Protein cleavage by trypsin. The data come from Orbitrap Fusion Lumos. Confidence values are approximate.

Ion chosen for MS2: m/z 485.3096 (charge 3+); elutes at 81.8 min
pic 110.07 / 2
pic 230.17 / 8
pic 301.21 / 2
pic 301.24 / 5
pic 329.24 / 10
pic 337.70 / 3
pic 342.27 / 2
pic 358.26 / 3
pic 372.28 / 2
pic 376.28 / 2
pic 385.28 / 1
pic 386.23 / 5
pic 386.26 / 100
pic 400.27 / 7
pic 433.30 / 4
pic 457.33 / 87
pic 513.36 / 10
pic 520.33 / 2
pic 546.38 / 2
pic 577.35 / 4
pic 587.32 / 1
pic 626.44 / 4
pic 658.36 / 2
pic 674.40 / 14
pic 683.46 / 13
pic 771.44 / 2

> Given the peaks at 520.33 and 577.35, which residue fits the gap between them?
They sit 57.02 apart, and that matches glycine (G) (residue mass 57.02).

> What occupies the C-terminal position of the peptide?
Residue: lysine (K).

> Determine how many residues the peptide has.
The peptide is 11 residues long.

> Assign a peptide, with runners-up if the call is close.
[TMT6plex]-AVILGPPGSGK[TMT6plex]
Probability: 0.99

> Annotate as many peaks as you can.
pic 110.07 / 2 ?
pic 230.17 / 8 whole tag
pic 301.21 / 2 b1
pic 301.24 / 5 ?
pic 329.24 / 10 ?
pic 337.70 / 3 y5^2
pic 342.27 / 2 ?
pic 358.26 / 3 y1-H2O
pic 372.28 / 2 a2
pic 376.28 / 2 y1
pic 385.28 / 1 ?
pic 386.23 / 5 y6^2
pic 386.26 / 100 ?
pic 400.27 / 7 b2
pic 433.30 / 4 y2
pic 457.33 / 87 ?
pic 513.36 / 10 b3
pic 520.33 / 2 y3
pic 546.38 / 2 ?
pic 577.35 / 4 y4
pic 587.32 / 1 ?
pic 626.44 / 4 b4
pic 658.36 / 2 ?
pic 674.40 / 14 y5
pic 683.46 / 13 b5
pic 771.44 / 2 ?

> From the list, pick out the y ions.
y1, y2, y3, y4, y5 and y6.

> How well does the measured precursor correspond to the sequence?
Theoretical m/z = 485.3096, thus error = 0.0 ppm.

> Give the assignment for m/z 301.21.
For m/z 301.21, the assignment is b1: the first residue (A), charge 1+.